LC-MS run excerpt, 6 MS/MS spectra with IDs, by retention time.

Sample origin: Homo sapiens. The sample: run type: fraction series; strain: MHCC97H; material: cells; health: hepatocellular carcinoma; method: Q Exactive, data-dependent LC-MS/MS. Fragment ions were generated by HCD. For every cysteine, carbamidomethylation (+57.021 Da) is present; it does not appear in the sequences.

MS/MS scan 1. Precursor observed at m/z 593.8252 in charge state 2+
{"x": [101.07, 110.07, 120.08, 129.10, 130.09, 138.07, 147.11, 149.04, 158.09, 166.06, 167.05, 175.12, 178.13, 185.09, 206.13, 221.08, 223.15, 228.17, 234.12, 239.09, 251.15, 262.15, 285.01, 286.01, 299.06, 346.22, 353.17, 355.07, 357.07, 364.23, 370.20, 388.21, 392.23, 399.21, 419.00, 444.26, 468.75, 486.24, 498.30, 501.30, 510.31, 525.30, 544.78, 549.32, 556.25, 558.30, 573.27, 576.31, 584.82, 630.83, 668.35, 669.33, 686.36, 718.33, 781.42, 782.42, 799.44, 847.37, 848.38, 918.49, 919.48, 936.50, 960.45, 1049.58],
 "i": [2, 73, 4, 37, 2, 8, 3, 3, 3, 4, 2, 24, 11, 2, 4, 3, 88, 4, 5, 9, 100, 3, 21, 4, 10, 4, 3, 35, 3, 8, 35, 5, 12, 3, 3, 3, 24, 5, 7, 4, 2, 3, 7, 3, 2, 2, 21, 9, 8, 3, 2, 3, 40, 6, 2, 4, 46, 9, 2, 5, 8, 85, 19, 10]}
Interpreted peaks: 251.15 b(2), 223.15 a(2), 936.50 y(8), 110.07 imm(H), 799.44 y(7), 686.36 y(6), 370.20 b(3)-H2O, 468.75 y(8)^2, 175.12 y(1), 573.27 y(5), 1049.58 y(9), 364.23 int(LHL), 919.48 y(8)-NH3, 584.82 prec-H2O^2, 486.24 y(4), 388.21 b(3), 918.49 y(8)-H2O, 501.30 b(4), 782.42 y(7)-NH3, 525.30 y(9)^2, 262.15 y(2), 669.33 y(6)-NH3, 399.21 y(3), 158.09 y(1)-NH3, 668.35 y(6)-H2O, 781.42 y(7)-H2O, 556.25 y(5)-NH3
Matches: {"HLHLISSHSR": 0.99}
PTMs: none
Calculated monoisotopic mass: 1185.6367 Da
Error: -0.7 ppm
Intensity explained: 69%
Cleavages seen: 9 of 9
Neutral mass: 1185.636 Da

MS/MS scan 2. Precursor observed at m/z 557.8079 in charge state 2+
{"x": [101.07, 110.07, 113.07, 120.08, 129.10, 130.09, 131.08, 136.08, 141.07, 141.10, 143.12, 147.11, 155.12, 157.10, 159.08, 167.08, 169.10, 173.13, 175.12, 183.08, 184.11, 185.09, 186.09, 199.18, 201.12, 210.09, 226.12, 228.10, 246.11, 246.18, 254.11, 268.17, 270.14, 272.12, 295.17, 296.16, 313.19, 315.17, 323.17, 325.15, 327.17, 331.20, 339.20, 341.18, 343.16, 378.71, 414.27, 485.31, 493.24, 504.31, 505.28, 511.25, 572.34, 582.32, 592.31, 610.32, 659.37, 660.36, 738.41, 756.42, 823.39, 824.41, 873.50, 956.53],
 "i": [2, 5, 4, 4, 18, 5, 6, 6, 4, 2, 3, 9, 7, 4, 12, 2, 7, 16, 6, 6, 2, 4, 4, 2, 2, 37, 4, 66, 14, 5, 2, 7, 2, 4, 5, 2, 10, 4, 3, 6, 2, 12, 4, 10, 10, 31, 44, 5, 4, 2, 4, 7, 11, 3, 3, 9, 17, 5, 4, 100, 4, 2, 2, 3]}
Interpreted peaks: 756.42 y(8), 228.10 b(3)-H2O, 414.27 y(4), 378.71 y(8)^2, 129.10 y(1)-H2O, 659.37 y(7), 173.13 int(SL-CO), 246.11 b(3), 159.08 b(2), 572.34 y(6), 341.18 b(4)-H2O, 343.16 int(PSSA), 147.11 y(1), 511.25 int(PSSAPA), 169.10 int(AP), 268.17 int(PAV), 131.08 a(2), 485.31 y(5), 246.18 y(2), 130.09 y(1)-NH3, 157.10 int(PS-CO), 738.41 y(8)-H2O, 339.20 int(APAV), 272.12 int(PSS), 141.07 b(2)-H2O, 185.09 int(PS), 254.11 int(PSS-H2O), 141.10 int(AP-CO), 167.08 int(PS-H2O), 201.12 int(SL), 327.17 int(SAPA)
Matches: {"ASSLPSSAPAVK": 0.99}
PTMs: none
Calculated monoisotopic mass: 1113.6030 Da
Error: -1.6 ppm
Intensity explained: 71%
Cleavages seen: 9 of 11
Neutral mass: 1113.601 Da

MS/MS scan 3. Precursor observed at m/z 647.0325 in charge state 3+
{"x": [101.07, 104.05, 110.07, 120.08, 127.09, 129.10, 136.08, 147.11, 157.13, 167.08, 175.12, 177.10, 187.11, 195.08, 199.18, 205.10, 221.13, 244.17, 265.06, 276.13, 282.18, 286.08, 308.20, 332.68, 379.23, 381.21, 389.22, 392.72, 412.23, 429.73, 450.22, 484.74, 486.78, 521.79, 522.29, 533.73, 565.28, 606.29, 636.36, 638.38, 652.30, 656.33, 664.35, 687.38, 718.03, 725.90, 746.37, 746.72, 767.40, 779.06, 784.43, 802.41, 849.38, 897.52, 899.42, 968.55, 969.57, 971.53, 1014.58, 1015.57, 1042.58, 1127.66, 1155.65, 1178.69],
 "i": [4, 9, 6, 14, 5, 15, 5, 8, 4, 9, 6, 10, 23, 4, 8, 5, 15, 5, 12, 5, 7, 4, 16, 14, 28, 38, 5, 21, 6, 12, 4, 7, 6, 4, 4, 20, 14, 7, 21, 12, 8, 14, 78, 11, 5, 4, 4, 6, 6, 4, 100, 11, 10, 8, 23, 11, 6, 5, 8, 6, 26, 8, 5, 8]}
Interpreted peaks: 784.43 y(7), 664.35 b(6), 381.21 b(7)^2, 379.23 int(PPLA), 1042.58 b(10), 187.11 y(3)^2, 636.36 a(6), 392.72 y(7)^2, 308.20 int(PPL), 129.10 y(1)-H2O, 565.28 b(5), 332.68 b(6)^2, 638.38 y(12)^2, 429.73 b(8)^2, 687.38 y(6), 968.55 y(9), 147.11 y(1), 1014.58 a(10), 897.52 y(8), 1127.66 a(11), 1178.69 y(11), 282.18 int(PLA), 412.23 int(PSAR), 767.40 y(7)-NH3, 110.07 imm(H), 1155.65 b(11), 971.53 b(9), 522.29 b(10)^2 iso1, 521.79 b(10)^2
Matches: {"RHEAAVPPLAIPSARPEK": 0.99}
PTMs: none
Calculated monoisotopic mass: 1938.0799 Da
Error: -2.2 ppm
Intensity explained: 66%
Cleavages seen: 10 of 17
Neutral mass: 1938.076 Da

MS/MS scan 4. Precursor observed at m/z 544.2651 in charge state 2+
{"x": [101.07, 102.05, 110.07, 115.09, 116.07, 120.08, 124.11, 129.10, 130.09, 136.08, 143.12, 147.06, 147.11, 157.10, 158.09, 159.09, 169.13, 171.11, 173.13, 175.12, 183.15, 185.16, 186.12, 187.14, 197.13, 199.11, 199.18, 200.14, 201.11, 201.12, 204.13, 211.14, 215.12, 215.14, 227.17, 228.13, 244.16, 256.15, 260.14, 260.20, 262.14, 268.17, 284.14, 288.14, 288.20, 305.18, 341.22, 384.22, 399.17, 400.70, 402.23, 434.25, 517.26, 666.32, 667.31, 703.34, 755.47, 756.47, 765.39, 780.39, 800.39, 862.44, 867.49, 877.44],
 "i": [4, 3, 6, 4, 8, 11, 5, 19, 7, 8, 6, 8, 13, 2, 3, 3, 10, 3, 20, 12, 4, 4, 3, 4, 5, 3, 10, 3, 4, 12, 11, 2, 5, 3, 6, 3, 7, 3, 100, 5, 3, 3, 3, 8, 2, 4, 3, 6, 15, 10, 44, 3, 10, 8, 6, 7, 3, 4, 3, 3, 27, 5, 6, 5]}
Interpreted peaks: 260.14 a(2), 402.23 y(4), 800.39 y(7), 129.10 y(1)-H2O, 399.17 int(PWD), 147.11 y(1), 204.13 y(2), 517.26 y(5), 400.70 y(7)^2, 147.06 a(1), 288.14 b(2), 703.34 y(6), 130.09 y(1)-NH3, 384.22 y(4)-H2O, 183.15 int(LP-CO), 305.18 y(3), 171.11 int(PT-CO), 284.14 int(PW), 159.09 imm(W), 199.11 int(PT), 186.12 y(2)-H2O, 211.14 int(LP)
Matches: {"[+43.0058]-MLPWDPTGK": 0.99}
PTMs: carbamylation on the N-terminus
Calculated monoisotopic mass: 1086.5168 Da
Error: -1.1 ppm
Intensity explained: 57%
Cleavages seen: 7 of 8
Neutral mass: 1086.516 Da

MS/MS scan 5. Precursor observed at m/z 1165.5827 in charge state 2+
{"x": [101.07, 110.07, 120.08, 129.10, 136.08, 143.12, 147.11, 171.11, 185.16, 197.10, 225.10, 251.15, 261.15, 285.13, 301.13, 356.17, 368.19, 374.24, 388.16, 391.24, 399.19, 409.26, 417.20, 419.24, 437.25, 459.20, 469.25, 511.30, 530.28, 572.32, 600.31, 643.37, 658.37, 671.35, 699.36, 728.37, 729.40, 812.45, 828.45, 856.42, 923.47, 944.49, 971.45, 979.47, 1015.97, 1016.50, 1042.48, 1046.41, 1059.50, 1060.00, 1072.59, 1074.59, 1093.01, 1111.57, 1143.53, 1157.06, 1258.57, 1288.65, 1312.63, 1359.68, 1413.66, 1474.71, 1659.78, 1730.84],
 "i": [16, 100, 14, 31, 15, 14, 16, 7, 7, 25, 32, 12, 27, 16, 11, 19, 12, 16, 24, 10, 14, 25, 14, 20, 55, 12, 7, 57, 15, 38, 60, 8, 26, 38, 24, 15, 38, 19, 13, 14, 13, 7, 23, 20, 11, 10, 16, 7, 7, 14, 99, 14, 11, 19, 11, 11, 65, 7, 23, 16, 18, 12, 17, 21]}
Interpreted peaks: 110.07 imm(H), 1072.59 y(9), 1258.57 b(12), 600.31 b(5), 511.30 y(4), 437.25 b(4), 729.40 y(6), 671.35 b(6), 572.32 a(5), 225.10 int(SH), 129.10 y(1)-H2O, 261.15 y(2), 658.37 y(5), 197.10 int(SH-CO), 409.26 a(4), 388.16 int(SHY), 971.45 b(9), 1730.84 y(16), 419.24 b(4)-H2O, 356.17 int(AFH), 1659.78 y(15), 101.07 imm(Q), 147.11 y(1), 285.13 int(FH), 374.24 y(3), 1359.68 y(12), 1042.48 b(10), 136.08 imm(Y), 728.37 b(7), 120.08 imm(F), 1060.00 y(19)^2 iso1, 143.12 int(VA-CO), 856.42 b(8), 251.15 int(HI), 459.20 int(SHYA), 1474.71 y(13), 1015.97 y(18)^2, 1143.53 b(11), 1157.06 prec-NH3^2, 301.13 int(HY), 185.16 a(2), 1288.65 y(11), 171.11 int(VA), 469.25 int(AFHI), 1059.50 y(19)^2
Matches: {"VISHYAGQDATDPFVAFHINK": 0.99}
PTMs: none
Calculated monoisotopic mass: 2329.1491 Da
Error: +0.7 ppm
Intensity explained: 81%
Cleavages seen: 17 of 20
Neutral mass: 2329.151 Da

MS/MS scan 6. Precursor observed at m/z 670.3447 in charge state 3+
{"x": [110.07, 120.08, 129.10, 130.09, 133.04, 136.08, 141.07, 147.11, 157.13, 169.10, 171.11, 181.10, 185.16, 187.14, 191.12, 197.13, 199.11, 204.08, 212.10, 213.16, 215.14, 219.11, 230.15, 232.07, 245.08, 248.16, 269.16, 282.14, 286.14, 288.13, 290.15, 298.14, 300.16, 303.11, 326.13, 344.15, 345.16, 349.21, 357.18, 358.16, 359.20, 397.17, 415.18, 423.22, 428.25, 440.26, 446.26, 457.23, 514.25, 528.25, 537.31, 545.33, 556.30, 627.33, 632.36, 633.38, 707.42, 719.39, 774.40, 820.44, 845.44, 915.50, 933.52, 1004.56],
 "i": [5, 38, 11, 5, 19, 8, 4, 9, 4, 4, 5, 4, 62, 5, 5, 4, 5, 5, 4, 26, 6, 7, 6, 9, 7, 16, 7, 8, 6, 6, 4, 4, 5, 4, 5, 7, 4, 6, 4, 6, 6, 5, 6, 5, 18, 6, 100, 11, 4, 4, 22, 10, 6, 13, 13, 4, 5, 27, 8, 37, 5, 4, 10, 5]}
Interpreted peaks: 446.26 y(4), 185.16 a(2), 120.08 imm(F), 820.44 y(8), 719.39 y(7), 213.16 b(2), 133.04 imm(C(cam)), 428.25 y(4)-H2O, 248.16 y(2), 632.36 y(6), 627.33 b(6), 129.10 y(1)-H2O, 457.23 b(4), 933.52 y(9), 545.33 y(5), 147.11 y(1), 232.07 int(AC), 774.40 b(7), 282.14 int(PTT-H2O), 245.08 int(ED), 219.11 int(AF), 286.14 int(DVA), 349.21 y(3), 556.30 b(5), 415.18 int(EDVA), 358.16 int(IED), 230.15 y(2)-H2O, 215.14 int(LT), 171.11 int(VA), 204.08 int(AC-CO), 1004.56 y(10), 191.12 int(AF-CO), 300.16 int(PTT), 187.14 int(LT-CO), 199.11 int(PT), 845.44 b(8), 130.09 y(1)-NH3, 303.11 int(ACA), 197.13 int(VP), 290.15 int(AFA), 345.16 int(CAL), 181.10 int(PT-H2O)
Matches: {"VIEDVAFACALTSSVPTTK": 0.99}
PTMs: only the fixed ones
Calculated monoisotopic mass: 2008.0187 Da
Error: -3.2 ppm
Intensity explained: 82%
Cleavages seen: 16 of 18
Neutral mass: 2008.012 Da